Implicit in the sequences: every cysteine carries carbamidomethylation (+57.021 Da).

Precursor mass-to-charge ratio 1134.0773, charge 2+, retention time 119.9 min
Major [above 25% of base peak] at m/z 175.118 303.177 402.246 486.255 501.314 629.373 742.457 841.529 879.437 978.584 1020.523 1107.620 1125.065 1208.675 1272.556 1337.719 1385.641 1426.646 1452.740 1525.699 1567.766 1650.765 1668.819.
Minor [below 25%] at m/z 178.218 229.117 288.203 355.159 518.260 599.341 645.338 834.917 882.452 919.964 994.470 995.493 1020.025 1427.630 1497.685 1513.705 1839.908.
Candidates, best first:
* LDLSGLTDDETEHVLQVVQR | 0.99
Modified residues: none
Molecular formula: C96H159N27O36
Theoretical neutral mass: 2266.1441 Da
Precursor mass error: -1.8 ppm
From protein: Rab effector MyRIP (MYRIP, Q8NFW9)
Protein positions: 5-24
Protein's organism: Homo sapiens
Neutral mass: 2266.140 Da
Ion assignments: y6 at 742.457, y8 at 978.584, y14 at 1668.819, y3 at 402.246, y5 at 629.373, y10 at 1208.675, y18 2+ 13C at 1020.523, y7 at 841.529, y13 at 1567.766, y12 at 1452.740, y4 at 501.314, y11 at 1337.719, y9 at 1107.620, b5 at 486.255, y1 at 175.118, y2 at 303.177, parent-H2O 2+ at 1125.065, b14 at 1525.699, b13 at 1426.646, y15-H2O 2+ at 882.452, y18 2+ at 1020.025, y16 2+ at 919.964, b6 at 599.341, y14 2+ at 834.917, b2 at 229.117

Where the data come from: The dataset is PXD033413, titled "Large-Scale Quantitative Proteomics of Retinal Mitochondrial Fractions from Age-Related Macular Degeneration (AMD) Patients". The analysed material came from Homo sapiens. Conditions of this sample: material: retinal pigment epithelium, organelle-enriched fraction; clinical group: early AMD (Minnesota Grading System stage 2). Digestion was done with trypsin. Measurements were performed with Orbitrap Fusion Lumos as the instrument.